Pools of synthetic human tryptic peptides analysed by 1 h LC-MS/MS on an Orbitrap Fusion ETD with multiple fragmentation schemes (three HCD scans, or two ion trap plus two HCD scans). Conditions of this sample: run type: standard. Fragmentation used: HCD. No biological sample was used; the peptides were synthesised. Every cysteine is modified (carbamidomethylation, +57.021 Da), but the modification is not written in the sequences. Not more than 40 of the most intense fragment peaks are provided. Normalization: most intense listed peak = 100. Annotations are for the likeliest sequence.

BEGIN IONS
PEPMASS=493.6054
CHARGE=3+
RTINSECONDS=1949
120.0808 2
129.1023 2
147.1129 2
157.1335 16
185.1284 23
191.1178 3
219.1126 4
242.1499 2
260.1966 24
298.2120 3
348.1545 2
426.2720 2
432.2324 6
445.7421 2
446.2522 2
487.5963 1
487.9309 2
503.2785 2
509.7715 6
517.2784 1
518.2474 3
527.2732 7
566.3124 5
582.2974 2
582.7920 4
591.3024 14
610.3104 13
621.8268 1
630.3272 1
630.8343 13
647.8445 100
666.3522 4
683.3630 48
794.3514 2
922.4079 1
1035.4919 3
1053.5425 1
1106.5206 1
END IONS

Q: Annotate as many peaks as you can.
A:
147.11 → y1 +K
260.20 → y2 +I
445.74 → y8++
1053.54 → y9 +Y
527.27 → y9++
591.30 → y10++ +Q
647.84 → y11++ +L
432.23 → y11+++
683.36 → y12++ +A
185.13 → b2 +LA
298.21 → b3 +L
426.27 → b4 +Q
517.28 → b9++
610.31 → b11++ +AD
129.10 → y1-H2O
582.30 → y10-H2O++
582.79 → y10-NH3++
157.13 → a2
487.93 → precursor-NH3+++
242.15 → int. LQ

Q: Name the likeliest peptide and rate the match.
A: {"LALQYGCKVADIK": "99%"}